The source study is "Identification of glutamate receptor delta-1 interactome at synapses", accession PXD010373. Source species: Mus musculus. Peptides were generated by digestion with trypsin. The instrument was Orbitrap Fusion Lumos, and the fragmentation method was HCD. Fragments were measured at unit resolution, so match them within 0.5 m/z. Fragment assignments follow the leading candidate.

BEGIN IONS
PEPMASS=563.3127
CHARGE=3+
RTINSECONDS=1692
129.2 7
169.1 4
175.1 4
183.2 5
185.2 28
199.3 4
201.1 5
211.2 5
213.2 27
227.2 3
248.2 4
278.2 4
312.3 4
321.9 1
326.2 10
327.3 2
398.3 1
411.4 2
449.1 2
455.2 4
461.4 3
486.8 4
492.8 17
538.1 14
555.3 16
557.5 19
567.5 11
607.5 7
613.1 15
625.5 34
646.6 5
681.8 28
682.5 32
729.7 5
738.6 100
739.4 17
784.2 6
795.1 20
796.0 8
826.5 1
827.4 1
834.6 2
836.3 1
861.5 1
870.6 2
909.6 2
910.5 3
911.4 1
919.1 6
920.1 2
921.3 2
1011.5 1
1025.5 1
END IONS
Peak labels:
ion	m/z
y1 +R	175.1
y3^2+ +PE	201.1
y5 +PG	555.3
y5^2+	278.2
y11^2+	625.5
y12^2+ +L	681.8
y13^2+ +L	738.6
y13^3+	492.8
y14^2+ +L	795.1
b2 +VL	213.2
b3 +L	326.2
b8	909.6
b10^2+ +HS	567.5
a2	185.2
parent-18^3+	557.5
Leading candidate: VLLLEANRHSPGPER (confidence 0.99)
Modifications: none
Mass error: -0.2 ppm
Explained intensity: 63%
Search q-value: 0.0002
Measured neutral mass: 1686.916 Da
Residues the ladder does not order: E5-R8, H9-S10, P11-G12, P13-E14